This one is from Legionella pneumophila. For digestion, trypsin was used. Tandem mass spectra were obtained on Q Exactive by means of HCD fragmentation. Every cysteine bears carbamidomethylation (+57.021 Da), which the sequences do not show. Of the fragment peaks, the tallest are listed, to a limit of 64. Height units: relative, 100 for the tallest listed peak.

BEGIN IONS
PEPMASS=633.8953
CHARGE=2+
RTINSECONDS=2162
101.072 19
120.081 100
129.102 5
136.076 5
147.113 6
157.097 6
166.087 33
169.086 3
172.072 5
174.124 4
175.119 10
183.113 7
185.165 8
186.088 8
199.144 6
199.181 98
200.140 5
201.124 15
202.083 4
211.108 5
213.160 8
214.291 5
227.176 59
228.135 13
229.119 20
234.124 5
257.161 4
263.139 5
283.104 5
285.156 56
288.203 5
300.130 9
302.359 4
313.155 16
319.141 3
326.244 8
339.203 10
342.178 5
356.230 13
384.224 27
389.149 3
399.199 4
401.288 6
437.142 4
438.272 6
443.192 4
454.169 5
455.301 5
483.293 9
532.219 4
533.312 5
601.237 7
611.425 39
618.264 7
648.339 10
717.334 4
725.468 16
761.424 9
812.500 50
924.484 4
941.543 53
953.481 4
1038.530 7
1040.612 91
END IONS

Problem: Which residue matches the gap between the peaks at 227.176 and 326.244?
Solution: Gap 99.068: valine (V), residue mass 99.068.

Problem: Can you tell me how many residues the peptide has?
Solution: Length: 11 residues.

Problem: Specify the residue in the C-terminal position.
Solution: Arginine, i.e. R.

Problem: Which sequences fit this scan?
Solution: LIVESNPILLR, 99%

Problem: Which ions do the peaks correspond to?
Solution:
  199.181 a2+
  1040.612 y9+
  227.176 b2+
  941.543 y8+
  812.500 y7+
  611.425 y5+
  229.119 int(VE)
  725.468 y6+
  201.124 int(VE-CO)
  175.119 y1+
  185.165 int(IV-CO)
  326.244 b3+
  213.160 int(IV)
  438.272 int(NPIL)
  401.288 y3+
  211.108 int(VE-H2O)
  288.203 y2+
  202.083 int(SN)
Likely also present: INNYIDCLIK, charge 2, m/z 633.33; its peaks: y1+ 147.113, b2+ 228.135, b3+ 342.178, y4+ 533.312, y5+ 648.339, y6+ 761.424, y7+ 924.484, y8+ 1038.530